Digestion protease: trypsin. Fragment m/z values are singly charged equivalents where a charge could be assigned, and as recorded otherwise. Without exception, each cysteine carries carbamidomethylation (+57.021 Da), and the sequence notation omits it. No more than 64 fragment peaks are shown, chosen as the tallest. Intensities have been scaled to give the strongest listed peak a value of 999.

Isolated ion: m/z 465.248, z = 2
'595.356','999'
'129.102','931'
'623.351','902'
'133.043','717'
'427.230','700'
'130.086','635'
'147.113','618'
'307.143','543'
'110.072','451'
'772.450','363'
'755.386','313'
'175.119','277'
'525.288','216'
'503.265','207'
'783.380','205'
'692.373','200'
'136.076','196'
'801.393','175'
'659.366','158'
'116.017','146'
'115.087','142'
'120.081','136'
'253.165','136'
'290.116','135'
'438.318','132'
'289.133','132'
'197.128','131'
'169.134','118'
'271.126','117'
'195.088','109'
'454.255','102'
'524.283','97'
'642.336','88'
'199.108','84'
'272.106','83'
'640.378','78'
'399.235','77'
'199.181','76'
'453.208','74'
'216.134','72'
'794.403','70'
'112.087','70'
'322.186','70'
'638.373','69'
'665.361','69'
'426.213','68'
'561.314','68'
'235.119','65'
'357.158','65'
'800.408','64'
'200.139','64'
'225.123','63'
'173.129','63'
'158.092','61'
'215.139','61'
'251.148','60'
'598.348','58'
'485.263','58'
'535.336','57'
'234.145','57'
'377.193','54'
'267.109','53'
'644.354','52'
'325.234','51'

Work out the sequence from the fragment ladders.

The precursor ion at m/z 465.248 carries charge 2+, so its neutral mass is 928.481 Da.

We read the y series from the C-terminus, starting from water plus a proton (19.018):
y1 147.113: +128.095 = K
y2 307.143: +160.030 = C(+57.02)
y4 503.265: +196.122 = a gap that could be P + V
y5 659.366: +156.101 = R
y6 772.450: +113.084 = L/I
Last y -> MH+ (whole peptide): 157.04 = E with the terminal +27.99

The b ions, taken from the N-terminus, build up from a proton (1.007):
b ion 271.126: +270.119 = a gap that this step does not resolve
b ion 427.230: +156.104 = R
b ion 524.283: +97.053 = P
b ion 623.351: +99.068 = V
b ion 783.380: +160.029 = C(+57.02)
Subtracting water and the last b ion from MH+: 128.10 = K

Spectrum assigned to [Formyl]-EIRPVCK (calc. 928.480 Da). Caveat: nothing in these steps tells L from I.

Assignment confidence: fairly confident, 90%
Annotation: [(112.087, "imm R-NH3"), (129.102, "y1-H2O"), (130.086, "y1-NH3"), (133.043, "imm C(cam)"), (147.113, "y1"), (271.126, "b2"), (289.133, "y2-H2O"), (290.116, "y2-NH3"), (307.143, "y2"), (357.158, "int(PVC)"), (399.235, "a3"), (427.230, "b3"), (503.265, "y4"), (524.283, "b4"), (595.356, "a5"), (623.351, "b5"), (642.336, "y5-NH3"), (659.366, "y5"), (755.386, "a6"), (772.450, "y6"), (783.380, "b6")]